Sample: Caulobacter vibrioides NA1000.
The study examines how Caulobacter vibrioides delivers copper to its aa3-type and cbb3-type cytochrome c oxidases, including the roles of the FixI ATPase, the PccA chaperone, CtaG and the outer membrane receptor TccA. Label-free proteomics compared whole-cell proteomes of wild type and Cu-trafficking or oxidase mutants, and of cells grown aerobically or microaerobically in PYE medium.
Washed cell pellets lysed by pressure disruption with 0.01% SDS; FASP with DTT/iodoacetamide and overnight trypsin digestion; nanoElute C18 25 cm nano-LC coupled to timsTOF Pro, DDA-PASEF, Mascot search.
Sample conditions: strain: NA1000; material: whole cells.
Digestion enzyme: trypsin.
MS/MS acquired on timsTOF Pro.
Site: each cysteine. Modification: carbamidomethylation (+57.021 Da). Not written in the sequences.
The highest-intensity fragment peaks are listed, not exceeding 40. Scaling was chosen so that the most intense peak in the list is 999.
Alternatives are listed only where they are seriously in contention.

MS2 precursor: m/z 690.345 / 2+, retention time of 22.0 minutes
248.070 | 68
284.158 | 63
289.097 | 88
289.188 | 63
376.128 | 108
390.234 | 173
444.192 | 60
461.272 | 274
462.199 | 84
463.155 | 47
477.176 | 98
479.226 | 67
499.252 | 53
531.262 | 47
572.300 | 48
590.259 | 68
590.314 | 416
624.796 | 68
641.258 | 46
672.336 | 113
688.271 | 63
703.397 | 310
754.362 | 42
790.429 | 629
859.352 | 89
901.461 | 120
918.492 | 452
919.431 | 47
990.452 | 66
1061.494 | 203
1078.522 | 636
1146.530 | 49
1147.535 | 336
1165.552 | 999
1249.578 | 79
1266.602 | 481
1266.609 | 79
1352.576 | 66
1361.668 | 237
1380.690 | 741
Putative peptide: ITSCQSLEATAAK (0.99)
Molecular formula: C56H98N16O22S
Theoretical neutral mass: 1378.6762 Da
Intensity explained: 78%
From protein: Parvulin-like PPIase (CCNA_01759, A0A0H3C8Y4)
Residues: 344-356
Peak assignments: 289.188 is y3, 390.234 is y4, 461.272 is y5, 590.314 is y6, 703.397 is y7, 790.429 is y8, 918.492 is y9, 1078.522 is y10, 1165.552 is y11, 1266.602 is y12, 462.199 is b4, 590.259 is b5, 919.431 is b8, 990.452 is b9, 572.300 is y6-H2O, 901.461 is y9-NH3, 1061.494 is y10-NH3, 1147.535 is y11-H2O, 1249.578 is y12-NH3, 624.796 is y12-H2O^2, 284.158 is b3-H2O, 444.192 is b4-H2O, 248.070 is internal-SC, 289.097 is internal-CQ, 376.128 is internal-SCQ, 477.176 is internal-TSCQ